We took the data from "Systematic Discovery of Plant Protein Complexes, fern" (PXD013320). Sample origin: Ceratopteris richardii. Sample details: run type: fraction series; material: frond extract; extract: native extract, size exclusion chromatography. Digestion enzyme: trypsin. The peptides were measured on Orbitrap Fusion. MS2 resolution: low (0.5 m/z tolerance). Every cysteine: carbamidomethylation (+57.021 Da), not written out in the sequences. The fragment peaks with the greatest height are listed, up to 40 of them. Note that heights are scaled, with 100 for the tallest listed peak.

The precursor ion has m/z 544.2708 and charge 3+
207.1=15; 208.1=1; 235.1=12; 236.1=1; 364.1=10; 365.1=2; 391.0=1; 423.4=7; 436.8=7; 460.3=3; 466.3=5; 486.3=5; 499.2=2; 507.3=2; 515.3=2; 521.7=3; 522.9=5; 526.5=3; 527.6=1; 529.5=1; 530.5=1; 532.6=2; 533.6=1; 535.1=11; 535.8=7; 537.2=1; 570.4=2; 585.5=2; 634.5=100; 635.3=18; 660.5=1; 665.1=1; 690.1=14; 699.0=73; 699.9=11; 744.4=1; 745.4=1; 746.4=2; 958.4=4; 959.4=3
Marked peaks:
ion	m/z
y7^2	436.8
y8^2 +V	486.3
y9^2 +A	521.7
y11^2 +PQ	634.5
y11^3	423.4
y12^2 +E	699.0
y12^3	466.3
b2 +SF	235.1
b3 +E	364.1
y12-18^2	690.1
a2	207.1
b3 iso1	365.1
Rank 1: SFEPQAVVHFGEQR [confident]
Matched intensity: 73%
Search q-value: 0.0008